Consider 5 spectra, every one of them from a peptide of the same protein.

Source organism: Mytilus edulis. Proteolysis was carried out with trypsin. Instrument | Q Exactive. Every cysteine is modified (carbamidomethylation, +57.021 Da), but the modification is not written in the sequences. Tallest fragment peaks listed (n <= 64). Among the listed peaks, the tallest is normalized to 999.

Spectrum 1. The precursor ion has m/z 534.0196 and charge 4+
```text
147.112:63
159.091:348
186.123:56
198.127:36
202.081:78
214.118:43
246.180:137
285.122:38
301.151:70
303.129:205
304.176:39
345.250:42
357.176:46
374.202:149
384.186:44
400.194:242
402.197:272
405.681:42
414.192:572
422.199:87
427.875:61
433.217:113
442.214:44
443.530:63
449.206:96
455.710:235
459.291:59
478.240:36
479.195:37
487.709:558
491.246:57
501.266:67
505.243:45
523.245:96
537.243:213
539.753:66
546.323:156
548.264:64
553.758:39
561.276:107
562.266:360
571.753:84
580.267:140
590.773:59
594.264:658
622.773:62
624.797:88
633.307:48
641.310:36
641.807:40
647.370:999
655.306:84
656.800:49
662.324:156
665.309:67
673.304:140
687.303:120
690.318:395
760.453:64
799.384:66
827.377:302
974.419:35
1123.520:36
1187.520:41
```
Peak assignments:
147.11  y1 +K
246.18  y2 +V
345.25  y3 +V
459.29  y4 +N
546.32  y5 +S
647.37  y6 +T
760.45  y7 +I
304.18  b2 +RF
433.22  b3 +E
561.28  b4 +Q
690.32  b5 +E
827.38  b6 +H
414.19  b6^2+
974.42  b7 +M[Oxidation]
487.71  b7^2+
537.24  b8^2+ +V
1187.52  b9 +N
594.26  b9^2+
687.30  b10^2+ +W
405.68  b6-17^2+
479.20  b7-17^2+
1123.52  b9-64
662.32  a5
799.38  a6
186.12  internal VN-28
202.08  internal SN
214.12  internal VN
301.15  internal SNV
303.13  internal TSN
400.19  internal VNW
402.20  internal TSNV
159.09  immonium W
Candidates:
- RFEQEHM[Oxidation]VNWITSNVVK [0.99]

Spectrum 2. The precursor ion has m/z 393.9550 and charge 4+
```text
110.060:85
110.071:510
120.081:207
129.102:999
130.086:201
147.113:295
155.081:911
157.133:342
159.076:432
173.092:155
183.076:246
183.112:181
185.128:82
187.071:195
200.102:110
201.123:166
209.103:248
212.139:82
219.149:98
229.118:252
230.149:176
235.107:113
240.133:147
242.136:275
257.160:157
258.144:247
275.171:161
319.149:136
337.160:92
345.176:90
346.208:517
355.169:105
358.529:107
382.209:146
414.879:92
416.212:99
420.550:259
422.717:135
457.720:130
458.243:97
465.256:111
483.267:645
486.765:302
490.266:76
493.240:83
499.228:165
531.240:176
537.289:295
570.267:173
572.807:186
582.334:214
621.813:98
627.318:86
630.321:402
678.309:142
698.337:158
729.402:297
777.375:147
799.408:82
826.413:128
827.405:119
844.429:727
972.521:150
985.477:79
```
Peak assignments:
147.11  y1 +K
275.17  y2 +Q
346.21  y3 +A
483.27  y4 +H
242.14  y4^2+
582.33  y5 +V
729.40  y6 +F
844.43  y7 +D
422.72  y7^2+
972.52  y8 +K
486.77  y8^2+
537.29  y9^2+ +T
358.53  y9^3+
572.81  y10^2+ +A
382.21  y10^3+
630.32  y11^2+ +D
420.55  y11^3+
458.24  y12^3+ +L
129.10  y1-18
130.09  y1-17
257.16  y2-18
258.14  y2-17
465.26  y4-18
826.41  y7-18
827.41  y7-17
621.81  y11-17^2+
183.08  b2-18
173.09  a2
157.13  internal AL-28
159.08  internal DA-28
185.13  internal AL
187.07  internal DA
200.10  internal AQ
201.12  internal LD-28
209.10  internal HA
212.14  internal TK-18
229.12  internal LD
230.15  internal TK
337.16  internal HAQ
345.18  internal TKD
416.21  internal DATK
490.27  internal KDFV
499.23  internal DFVH
110.07  immonium H
120.08  immonium F
Candidates:
- EALDATKDFVHAQK [0.99]

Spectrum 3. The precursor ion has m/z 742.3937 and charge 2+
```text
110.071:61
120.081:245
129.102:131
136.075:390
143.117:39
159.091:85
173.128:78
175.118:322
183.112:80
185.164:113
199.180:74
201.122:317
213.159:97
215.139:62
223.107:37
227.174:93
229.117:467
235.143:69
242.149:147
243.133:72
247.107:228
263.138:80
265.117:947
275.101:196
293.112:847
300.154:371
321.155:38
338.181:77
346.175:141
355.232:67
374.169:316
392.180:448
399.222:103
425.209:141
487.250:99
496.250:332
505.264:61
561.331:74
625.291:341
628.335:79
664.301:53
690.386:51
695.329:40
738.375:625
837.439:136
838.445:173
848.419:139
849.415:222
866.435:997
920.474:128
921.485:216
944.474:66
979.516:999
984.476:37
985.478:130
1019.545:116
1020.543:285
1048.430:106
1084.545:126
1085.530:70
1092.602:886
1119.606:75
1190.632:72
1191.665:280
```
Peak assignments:
175.12  y1 +R
338.18  y2 +Y
425.21  y3 +S
496.25  y4 +A
625.29  y5 +E
738.38  y6 +L
866.44  y7 +Q
979.52  y8 +L
1092.60  y9 +L
1191.67  y10 +V
293.11  b2 +EY
392.18  b3 +V
505.26  b4 +L
321.16  y2-17
848.42  y7-18
849.42  y7-17
275.10  b2-18
374.17  b3-18
487.25  b4-18
265.12  a2
185.16  internal VL-28
199.18  internal LL-28
213.16  internal VL
215.14  internal LE-28
227.17  internal LL
235.14  internal YV-28
242.15  internal LQ
243.13  internal LE
263.14  internal YV
355.23  internal LLQ
136.08  immonium Y
Candidates:
- EYVLLQLEASYR [0.99]

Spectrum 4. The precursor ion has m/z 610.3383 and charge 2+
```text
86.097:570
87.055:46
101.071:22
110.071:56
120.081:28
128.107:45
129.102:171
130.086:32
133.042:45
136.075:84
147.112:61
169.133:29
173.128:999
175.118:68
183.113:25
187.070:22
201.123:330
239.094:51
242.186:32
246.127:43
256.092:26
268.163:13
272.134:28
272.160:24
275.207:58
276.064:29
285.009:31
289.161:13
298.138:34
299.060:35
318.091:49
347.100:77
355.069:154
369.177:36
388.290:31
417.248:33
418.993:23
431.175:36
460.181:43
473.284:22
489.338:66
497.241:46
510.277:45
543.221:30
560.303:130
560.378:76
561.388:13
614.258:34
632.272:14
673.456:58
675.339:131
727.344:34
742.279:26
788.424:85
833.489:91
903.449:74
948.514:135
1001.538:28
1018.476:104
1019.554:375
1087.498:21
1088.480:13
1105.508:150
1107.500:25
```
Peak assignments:
147.11  y1 +K
275.21  y2 +K
388.29  y3 +L
489.34  y4 +T
560.38  y5 +A
673.46  y6 +I
833.49  y7 +C
417.25  y7^2+
948.51  y8 +D
1019.55  y9 +A
510.28  y9^2+
201.12  b2 +SI
272.16  b3 +A
129.10  y1-18
130.09  y1-17
1001.54  y9-18
183.11  b2-18
369.18  b4-18
173.13  a2
187.07  internal AD
242.19  internal LK
276.06  internal DC
347.10  internal ADC
460.18  internal IADC
86.10  immonium L/I
133.04  immonium C(cam)
Candidates:
- SIADCIATLKK [0.99]
Probable co-eluting peptide: ISDDLDSALNR/2 at m/z 609.80, with y1 175.12, y2 289.16, b4 431.18, y4 473.28, y6 675.34, y7 788.42, y8 903.45, y9 1018.48, y10 1105.51

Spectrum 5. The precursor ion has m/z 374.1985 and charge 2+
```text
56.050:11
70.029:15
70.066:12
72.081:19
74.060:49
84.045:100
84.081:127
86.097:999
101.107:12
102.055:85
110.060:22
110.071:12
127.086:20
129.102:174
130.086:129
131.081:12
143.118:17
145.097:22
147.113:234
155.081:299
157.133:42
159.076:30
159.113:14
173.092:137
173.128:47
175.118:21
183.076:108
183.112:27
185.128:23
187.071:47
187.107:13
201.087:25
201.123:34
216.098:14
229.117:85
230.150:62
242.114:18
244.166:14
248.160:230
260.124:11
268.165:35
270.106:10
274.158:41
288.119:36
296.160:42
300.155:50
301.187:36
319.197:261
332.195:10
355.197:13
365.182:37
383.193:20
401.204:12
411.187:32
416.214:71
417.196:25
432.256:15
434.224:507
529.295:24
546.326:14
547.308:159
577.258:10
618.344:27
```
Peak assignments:
147.11  y1 +K
248.16  y2 +T
319.20  y3 +A
434.22  y4 +D
547.31  y5 +L
274.16  y5^2+
618.34  y6 +A
201.09  b2 +EA
129.10  y1-18
130.09  y1-17
230.15  y2-18
301.19  y3-18
416.21  y4-18
417.20  y4-17
529.30  y5-18
183.08  b2-18
296.16  b3-18
411.19  b4-18
102.06  a1
173.09  a2
157.13  internal AL-28
159.08  internal DA-28
185.13  internal AL
187.07  internal DA
201.12  internal LD-28
229.12  internal LD
270.11  internal DAT-18
288.12  internal DAT
300.16  internal ALD
401.20  internal LDAT
74.06  immonium T
84.05  immonium E-18
84.08  immonium K-17
86.10  immonium L/I
101.11  immonium K
Candidates:
- EALDATK [0.99]

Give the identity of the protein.
ATP synthase subunit b (MEDL_26226, A0A8S3S1F7).

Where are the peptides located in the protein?
EALDATK (192-198), EALDATKDFVHAQK (192-205), EYVLLQLEASYR (206-217), RFEQEHMVNWITSNVVK (243-259), SIADCIATLKK (269-279).

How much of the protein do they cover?
The protein has 288 residues and they cover 54 of them (19%).